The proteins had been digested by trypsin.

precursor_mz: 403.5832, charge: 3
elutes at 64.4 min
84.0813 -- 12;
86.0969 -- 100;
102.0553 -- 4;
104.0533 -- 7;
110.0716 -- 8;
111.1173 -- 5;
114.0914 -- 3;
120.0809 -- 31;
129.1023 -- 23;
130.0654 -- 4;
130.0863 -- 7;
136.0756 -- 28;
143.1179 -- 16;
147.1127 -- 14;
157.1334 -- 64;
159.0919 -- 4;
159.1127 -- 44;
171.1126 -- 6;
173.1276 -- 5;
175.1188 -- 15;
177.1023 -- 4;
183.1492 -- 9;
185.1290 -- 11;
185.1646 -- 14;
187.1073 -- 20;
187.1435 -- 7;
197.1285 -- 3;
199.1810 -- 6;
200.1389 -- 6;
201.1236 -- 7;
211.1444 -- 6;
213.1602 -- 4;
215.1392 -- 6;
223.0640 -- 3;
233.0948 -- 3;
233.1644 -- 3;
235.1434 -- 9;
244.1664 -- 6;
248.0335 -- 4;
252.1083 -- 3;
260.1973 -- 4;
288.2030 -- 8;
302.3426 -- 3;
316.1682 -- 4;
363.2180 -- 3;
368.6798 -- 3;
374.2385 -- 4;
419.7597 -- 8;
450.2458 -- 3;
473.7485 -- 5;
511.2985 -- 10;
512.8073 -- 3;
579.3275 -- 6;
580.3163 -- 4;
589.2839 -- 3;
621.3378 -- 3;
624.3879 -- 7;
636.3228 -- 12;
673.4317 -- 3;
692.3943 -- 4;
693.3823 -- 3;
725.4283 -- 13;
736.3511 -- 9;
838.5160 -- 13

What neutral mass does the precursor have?
From (m/z − 1.00728) × 3 we get 1207.728 Da.

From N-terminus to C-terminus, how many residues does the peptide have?
11 residues in total.

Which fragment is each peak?
- y(1) +K, 147.1127
- y(2) +L, 260.1973
- y(3) +N, 374.2385
- y(4) +H, 511.2985
- y(5) +I, 624.3879
- y(6) +T, 725.4283
- y(6)(2+), 363.2180
- y(7) +L, 838.5160
- y(7)(2+), 419.7597
- y(9)(2+) +SV, 512.8073
- b(2) +AI, 185.1290
- y(1)-H2O, 129.1023
- y(1)-NH3, 130.0863
- a(2), 157.1334
- a(3), 244.1664
- int(SV-CO), 159.1127
- int(IS-CO), 173.1276
- int(VL-CO), 185.1646
- int(SV), 187.1073
- int(LT-CO), 187.1435
- int(LT-H2O), 197.1285
- int(IS), 201.1236
- int(VL), 213.1602
- int(LT), 215.1392
- int(HN), 252.1083
- Imm-K-NH3, 84.0813
- Imm-L/I, 86.0969
- Imm-H, 110.0716

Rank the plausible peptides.
AISVLTIHNLK (prob. 99%)